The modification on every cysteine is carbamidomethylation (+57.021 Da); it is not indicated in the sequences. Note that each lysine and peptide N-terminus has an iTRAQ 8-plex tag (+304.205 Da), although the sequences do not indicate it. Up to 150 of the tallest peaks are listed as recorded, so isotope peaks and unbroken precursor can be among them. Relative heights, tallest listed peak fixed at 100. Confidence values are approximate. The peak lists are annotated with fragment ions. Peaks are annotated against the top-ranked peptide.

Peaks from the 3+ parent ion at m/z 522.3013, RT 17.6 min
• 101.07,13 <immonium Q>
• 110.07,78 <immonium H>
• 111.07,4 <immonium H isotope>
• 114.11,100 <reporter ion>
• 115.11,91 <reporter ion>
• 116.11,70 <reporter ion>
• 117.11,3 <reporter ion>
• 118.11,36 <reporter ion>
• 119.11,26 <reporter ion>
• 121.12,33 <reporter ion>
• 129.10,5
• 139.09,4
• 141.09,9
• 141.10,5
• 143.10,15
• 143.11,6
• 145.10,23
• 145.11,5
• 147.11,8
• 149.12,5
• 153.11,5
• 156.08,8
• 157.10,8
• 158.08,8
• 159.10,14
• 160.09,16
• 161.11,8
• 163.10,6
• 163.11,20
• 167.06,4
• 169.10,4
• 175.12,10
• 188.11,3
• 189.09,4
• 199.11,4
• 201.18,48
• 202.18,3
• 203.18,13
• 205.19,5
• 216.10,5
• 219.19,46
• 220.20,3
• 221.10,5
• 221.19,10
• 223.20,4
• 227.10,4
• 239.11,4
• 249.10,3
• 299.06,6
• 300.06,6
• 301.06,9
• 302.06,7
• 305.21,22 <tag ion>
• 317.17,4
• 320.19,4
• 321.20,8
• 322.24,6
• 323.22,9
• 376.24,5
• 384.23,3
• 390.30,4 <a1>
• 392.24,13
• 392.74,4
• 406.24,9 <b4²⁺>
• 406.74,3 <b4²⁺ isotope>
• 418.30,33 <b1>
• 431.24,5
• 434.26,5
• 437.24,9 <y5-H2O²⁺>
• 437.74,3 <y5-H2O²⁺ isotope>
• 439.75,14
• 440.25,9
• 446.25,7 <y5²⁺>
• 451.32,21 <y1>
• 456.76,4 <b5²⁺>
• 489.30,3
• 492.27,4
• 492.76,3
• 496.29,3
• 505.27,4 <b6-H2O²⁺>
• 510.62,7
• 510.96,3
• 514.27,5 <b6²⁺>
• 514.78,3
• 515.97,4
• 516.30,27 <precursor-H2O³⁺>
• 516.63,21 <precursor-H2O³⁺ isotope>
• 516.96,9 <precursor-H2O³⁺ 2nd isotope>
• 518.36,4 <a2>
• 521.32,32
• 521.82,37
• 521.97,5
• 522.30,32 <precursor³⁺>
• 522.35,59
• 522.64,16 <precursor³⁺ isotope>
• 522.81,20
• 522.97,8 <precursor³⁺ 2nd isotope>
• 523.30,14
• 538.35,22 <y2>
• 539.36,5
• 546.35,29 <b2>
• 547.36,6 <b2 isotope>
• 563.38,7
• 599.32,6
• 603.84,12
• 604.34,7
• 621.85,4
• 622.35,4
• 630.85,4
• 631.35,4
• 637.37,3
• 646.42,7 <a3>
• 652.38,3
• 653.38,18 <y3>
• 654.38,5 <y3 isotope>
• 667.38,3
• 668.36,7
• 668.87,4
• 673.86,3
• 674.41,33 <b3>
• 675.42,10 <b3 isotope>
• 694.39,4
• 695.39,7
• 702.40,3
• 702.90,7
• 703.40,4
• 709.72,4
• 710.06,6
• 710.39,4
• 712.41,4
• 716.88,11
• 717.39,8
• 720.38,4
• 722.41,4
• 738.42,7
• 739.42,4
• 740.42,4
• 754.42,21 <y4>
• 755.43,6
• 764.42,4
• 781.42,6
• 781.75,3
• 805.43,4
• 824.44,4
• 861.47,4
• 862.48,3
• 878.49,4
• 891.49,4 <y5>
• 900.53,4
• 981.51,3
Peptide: LQQHTDSK
Confidence: 99%
Elemental formula: C53[13C]14H113N19[15N]2O21 | Calculated monoisotopic mass: 1563.8830 Da | Mass error: -0.6 ppm | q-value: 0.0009 | Protein match: Fibrinogen C-terminal domain-containing protein (C7M84_004215, A0A423TL56)

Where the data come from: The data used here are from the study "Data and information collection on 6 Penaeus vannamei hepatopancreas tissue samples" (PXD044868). The biological material was derived from Penaeus vannamei. The sample: material: hepatopancreas; treatment: white spot syndrome virus infection; time: 12 h post infection. Cleavage enzyme: trypsin. MS/MS acquired on Q Exactive HF.